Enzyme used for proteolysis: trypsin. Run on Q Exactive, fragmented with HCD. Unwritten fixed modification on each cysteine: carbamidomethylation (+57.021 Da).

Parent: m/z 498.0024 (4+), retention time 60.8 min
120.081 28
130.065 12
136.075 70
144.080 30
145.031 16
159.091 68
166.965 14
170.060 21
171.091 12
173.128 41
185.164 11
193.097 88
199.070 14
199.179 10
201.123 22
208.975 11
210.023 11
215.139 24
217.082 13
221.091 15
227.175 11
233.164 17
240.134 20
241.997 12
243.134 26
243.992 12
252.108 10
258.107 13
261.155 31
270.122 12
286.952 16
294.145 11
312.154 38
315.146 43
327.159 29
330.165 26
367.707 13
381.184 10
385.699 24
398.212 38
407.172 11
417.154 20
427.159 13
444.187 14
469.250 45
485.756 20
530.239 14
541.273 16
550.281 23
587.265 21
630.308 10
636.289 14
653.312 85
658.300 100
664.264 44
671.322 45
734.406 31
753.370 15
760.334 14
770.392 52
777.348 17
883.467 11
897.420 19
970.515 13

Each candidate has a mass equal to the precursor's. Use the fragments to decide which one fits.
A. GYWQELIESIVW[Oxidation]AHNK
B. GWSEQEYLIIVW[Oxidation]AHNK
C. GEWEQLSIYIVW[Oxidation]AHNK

Answer A: GYWQELIESIVW[Oxidation]AHNK.

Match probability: 90%
Marked peaks: 261.16 is y2, 398.21 is y3, 469.25 is y4, 671.32 is y5, 770.39 is y6, 385.70 is y6++, 883.47 is y7, 970.52 is y8, 485.76 is y8++, 550.28 is y9++, 221.09 is b2, 407.17 is b3, 664.26 is b5, 777.35 is b6, 381.18 is y3-NH3, 753.37 is y6-NH3, 541.27 is y9-H2O++, 760.33 is b6-NH3, 193.10 is a2, 173.13 is internal SI-CO, 199.07 is internal ES-H2O, 199.18 is internal LI-CO, 201.12 is internal SI, 215.14 is internal EL-CO, 217.08 is internal ES, 227.18 is internal LI, 243.13 is internal EL, 252.11 is internal HN, 258.11 is internal QE, 312.15 is internal IES-H2O, 315.15 is internal WQ, 330.17 is internal IES, 444.19 is internal WQE, 136.08 is Y immonium, 159.09 is W immonium